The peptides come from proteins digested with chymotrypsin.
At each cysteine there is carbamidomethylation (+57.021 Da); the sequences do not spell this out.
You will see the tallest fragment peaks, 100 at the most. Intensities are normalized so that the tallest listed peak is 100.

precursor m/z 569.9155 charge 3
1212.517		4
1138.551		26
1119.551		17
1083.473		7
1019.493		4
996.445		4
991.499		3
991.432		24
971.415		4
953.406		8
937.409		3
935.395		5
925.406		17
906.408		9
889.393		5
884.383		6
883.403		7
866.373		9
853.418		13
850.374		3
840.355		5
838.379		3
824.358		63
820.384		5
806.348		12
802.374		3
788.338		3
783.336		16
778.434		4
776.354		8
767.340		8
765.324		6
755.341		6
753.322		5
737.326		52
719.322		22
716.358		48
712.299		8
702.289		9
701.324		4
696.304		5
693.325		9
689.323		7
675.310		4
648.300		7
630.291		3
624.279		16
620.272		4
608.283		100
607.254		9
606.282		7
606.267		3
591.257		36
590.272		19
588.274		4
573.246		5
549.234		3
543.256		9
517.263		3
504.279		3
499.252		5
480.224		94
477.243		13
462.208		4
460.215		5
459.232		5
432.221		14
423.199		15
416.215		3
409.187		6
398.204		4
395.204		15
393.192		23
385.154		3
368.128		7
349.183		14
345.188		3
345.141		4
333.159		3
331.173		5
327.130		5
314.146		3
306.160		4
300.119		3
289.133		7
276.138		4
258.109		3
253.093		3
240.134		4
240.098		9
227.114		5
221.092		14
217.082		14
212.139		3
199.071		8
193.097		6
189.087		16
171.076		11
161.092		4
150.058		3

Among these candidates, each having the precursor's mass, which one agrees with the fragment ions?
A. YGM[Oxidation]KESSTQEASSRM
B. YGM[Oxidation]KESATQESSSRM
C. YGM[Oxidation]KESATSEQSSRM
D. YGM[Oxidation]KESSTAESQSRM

Candidate C, YGM[Oxidation]KESATSEQSSRM. Matched ions (b and y): 11 for A, 15 for B, 17 for C and 12 for D.

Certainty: 99%
Peaks accounted for: y1 150.058; internal TS-CO 161.092; internal TS-H2O 171.076; internal TS 189.087; a2 193.097; internal ES-H2O 199.071; internal ES 217.082; b2 221.092; internal EQ-H2O 240.098; internal EQ 258.109; internal M[Oxidation]K 276.138; y2-NH3 289.133; y2 306.160; internal SEQ-H2O 327.130; internal SSR 331.173; internal GM[Oxidation]K 333.159; internal SEQ 345.141; b3 368.128; y3 393.192; internal KESA 416.215; b4-CH4SO 432.221; internal QSSR 459.232; y4 480.224; y5-H2O 590.272; y5-NH3 591.257; b5-H2O 607.254; y5 608.283; b6-CH4SO 648.300; b6 712.299; y6-H2O 719.322; y6 737.326; a7 755.341; b7-H2O 765.324; b7 783.336; y7-H2O 806.348; b8-CH4SO 820.384; y7 824.358; b8-H2O 866.373; b8 884.383; y8 925.406; b9-H2O 953.406; b9 971.415; y9 996.445; y10 1083.473; y11 1212.517